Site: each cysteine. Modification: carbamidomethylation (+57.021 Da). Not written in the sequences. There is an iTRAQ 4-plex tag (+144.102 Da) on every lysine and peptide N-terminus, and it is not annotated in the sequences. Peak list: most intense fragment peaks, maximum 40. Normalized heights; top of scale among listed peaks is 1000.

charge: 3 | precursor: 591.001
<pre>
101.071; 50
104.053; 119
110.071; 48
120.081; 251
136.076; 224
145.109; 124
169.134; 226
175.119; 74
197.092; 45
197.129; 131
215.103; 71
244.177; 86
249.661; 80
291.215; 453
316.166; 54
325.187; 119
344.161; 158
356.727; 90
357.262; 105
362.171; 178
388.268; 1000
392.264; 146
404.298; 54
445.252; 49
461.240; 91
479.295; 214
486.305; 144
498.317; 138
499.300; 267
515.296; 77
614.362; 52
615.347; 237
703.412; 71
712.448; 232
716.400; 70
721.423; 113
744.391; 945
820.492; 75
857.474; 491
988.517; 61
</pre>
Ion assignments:
| m/z | ion |
|---|---|
| 291.215 | y1 |
| 388.268 | y2 |
| 712.448 | y5 |
| 356.727 | y5^2 |
| 244.177 | b1 |
| 357.262 | b2 |
| 486.305 | b3 |
| 615.347 | b4 |
| 744.391 | b5 |
| 857.474 | b6 |
| 988.517 | b7 |
| 498.317 | y3-18 |
| 499.300 | y3-17 |
| 716.400 | a5 |
| 169.134 | int. PV-28 |
| 197.129 | int. PV |
| 325.187 | int. PVQ |
| 101.071 | imm. Q |
| 104.053 | imm. M |
| 145.109 | whole tag |
Candidates, best first:
1) VIEEELMAPVQPK (secure)
Modified residues: only the fixed ones; Chemical formula: C74[13C]6H135N17[15N]2O23S; Share of listed intensity explained: 71%; Protein: Dynein axonemal intermediate chain 1 (Dnai1, Q8C0M8); Residues: 173-185; Taxon: Mus musculus; Precursor neutral mass: 1769.981 Da

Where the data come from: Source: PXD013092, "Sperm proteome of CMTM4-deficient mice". Organism of origin: Mus musculus. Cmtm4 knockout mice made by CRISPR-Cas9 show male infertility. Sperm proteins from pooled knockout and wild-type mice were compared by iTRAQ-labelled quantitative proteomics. Sample conditions: material: sperm; itraq mix: Cmtm4 knockout and wild type. The proteins had been digested by trypsin. Instrument of acquisition: Q Exactive.